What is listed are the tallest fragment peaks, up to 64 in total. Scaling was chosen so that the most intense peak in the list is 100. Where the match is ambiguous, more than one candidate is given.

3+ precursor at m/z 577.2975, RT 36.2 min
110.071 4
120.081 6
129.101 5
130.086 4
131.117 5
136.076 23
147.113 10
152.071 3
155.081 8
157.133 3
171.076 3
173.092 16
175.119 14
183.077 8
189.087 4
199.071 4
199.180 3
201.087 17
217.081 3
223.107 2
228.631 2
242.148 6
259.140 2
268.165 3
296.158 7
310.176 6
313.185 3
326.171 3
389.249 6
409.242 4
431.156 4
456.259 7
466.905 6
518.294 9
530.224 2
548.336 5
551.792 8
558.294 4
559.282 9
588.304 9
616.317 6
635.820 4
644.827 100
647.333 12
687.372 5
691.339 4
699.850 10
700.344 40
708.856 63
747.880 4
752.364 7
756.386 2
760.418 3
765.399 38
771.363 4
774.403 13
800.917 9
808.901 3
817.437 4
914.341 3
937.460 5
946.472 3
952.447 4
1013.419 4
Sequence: Q(deam)ALQGEREGLEETLR, 0.90; QALQGEREGLEETLR picked at isotope +1, 0.05
Mods: deamidation on Q1; Formula: C71H120N22O28; Backbone bonds with an ion: 12 of 14; Order not fixed by the main ion series: R7-E8, T13-L14
Fragment assignments, taking the likeliest candidate: y11 2+ 644.827; y12 2+ 708.856; y12-NH3 2+ 700.344; y13 2+ 765.399; b2 201.087; a2 173.092; y1 175.119; y5 647.333; y12-H2O 2+ 699.850; y14 2+ 800.917; y4 518.294; y9 2+ 551.792; b2-H2O 183.077; REGL internal 456.259; b3-H2O 296.158; LQ internal 242.148; y3 389.249; y10 2+ 616.317; y11-H2O 2+ 635.820; b9-H2O 952.447; y7 817.437; ALQ internal 313.185; y6 760.418; y13-H2O 2+ 756.386

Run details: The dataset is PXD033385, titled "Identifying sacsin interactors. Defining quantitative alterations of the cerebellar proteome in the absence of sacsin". Organisms in this study: Homo sapiens and Mus musculus. Sample details: strain: C57BL/6; material: cerebellum; genotype: Sacs knockout; extract: whole tissue lysate (8 M urea); method: Orbitrap Exploris 480. Protein digestion was performed with trypsin. Which fragmentation method? HCD.